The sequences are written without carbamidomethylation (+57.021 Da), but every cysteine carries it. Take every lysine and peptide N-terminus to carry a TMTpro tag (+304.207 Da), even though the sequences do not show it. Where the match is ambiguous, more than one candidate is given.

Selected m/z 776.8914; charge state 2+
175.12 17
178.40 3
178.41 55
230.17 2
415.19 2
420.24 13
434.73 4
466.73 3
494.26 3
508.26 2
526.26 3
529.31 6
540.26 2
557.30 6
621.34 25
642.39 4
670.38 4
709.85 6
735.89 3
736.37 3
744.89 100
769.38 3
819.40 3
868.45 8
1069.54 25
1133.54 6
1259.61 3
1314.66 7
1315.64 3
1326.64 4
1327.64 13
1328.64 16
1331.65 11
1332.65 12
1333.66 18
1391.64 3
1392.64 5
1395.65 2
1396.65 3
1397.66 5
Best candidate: DHLM[Oxidation]DFLADR (prob. 99%)
Formula: C61[13C]7H106N16[15N]2O21S | Monoisotopic mass: 1551.7676 Da | Peptide ends: one end was not made by the enzyme
Ion assignments:
* 744.89 = parent-64(2+)
* 1069.54 = y9-64
* 621.34 = y5
* 175.12 = y1
* 420.24 = b1
* 868.45 = b5-64
* 1314.66 = b9-64
* 1133.54 = y9
* 557.30 = b2
* 529.31 = a2
* 642.39 = a3
* 670.38 = b3
* 819.40 = y7-64
* 736.37 = y6
* 466.73 = b5(2+)
* 540.26 = b6(2+)

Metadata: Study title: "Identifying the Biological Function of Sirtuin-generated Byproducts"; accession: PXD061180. The specimen is from Homo sapiens. Experimental condition: strain: HCT116; material: cell lysate; extract: soluble fraction after 48-58 °C heat gradient; multiplexed treatments: water control, O-acetyl-ADP-ribose, ADP-ribose, nicotinamide, NAD, AMP (1 mM each). Peptides were produced with trypsin as the protease. The measurements used Orbitrap Fusion Lumos as the mass spectrometer and HCD for fragmentation.